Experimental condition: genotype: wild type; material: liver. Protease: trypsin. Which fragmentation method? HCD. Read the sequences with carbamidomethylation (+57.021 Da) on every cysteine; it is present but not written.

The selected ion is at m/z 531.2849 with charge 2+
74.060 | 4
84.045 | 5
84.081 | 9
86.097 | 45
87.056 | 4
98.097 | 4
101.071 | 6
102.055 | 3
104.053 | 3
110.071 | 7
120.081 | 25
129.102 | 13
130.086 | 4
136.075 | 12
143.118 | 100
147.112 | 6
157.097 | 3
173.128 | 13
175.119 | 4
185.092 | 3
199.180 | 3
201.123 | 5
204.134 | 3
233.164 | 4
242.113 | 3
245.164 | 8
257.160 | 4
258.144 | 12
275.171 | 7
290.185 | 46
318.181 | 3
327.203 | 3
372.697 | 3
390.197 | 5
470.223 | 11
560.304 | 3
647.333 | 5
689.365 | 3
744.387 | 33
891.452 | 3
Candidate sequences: unknown
Precursor neutral mass: 1060.555 Da